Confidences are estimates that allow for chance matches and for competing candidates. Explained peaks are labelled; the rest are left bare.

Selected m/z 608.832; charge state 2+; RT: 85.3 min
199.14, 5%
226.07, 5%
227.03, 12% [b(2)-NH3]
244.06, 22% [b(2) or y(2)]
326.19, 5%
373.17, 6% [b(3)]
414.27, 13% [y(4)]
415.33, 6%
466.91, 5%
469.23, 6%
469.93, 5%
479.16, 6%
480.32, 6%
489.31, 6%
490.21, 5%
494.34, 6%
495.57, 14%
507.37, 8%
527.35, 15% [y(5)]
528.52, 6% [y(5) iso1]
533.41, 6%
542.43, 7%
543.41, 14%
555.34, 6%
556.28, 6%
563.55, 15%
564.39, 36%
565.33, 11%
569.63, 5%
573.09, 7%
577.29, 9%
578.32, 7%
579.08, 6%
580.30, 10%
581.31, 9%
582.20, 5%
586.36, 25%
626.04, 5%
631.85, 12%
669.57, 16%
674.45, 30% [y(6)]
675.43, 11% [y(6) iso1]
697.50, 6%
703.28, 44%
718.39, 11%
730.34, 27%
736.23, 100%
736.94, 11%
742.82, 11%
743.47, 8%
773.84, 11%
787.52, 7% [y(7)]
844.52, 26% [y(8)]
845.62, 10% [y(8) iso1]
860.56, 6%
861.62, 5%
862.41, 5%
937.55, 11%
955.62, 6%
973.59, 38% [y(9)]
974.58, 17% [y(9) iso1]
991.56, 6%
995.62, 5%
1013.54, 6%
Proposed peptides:
* DQEGLFLGLPK (0.99)
Mods: none | Molecular formula: C56H89N13O17 | Intensity explained: 27% | Bonds covered: 6 of 10 | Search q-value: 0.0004 | From protein: ABC3 transporter permease C-terminal domain-containing protein (mhp452, Q600K3) | Species: Mesomycoplasma hyopneumoniae | Observed mass: 1215.649 Da

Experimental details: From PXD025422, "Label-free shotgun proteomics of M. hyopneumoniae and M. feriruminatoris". Species listed for the study: Mesomycoplasma hyopneumoniae 232 and Mycoplasma feriruminatoris. Whole-proteome label-free shotgun comparison of a slow-growing mycoplasma (M. hyopneumoniae) and a fast-growing one (M. feriruminatoris) to study proteome features linked to growth rate. Cells of each species were grown in their own medium, lysed with urea or SDS buffer, with two biological replicates per condition and species. Recorded for this sample: strain: 232; material: cells; medium: Hayflick medium without glucose with 0.5% sodium pyruvate; time: 48 h growth. Digestion of the proteins employed trypsin. Acquisition: CID on LTQ Orbitrap Velos. Low-resolution MS/MS; allow 0.5 m/z on fragment masses.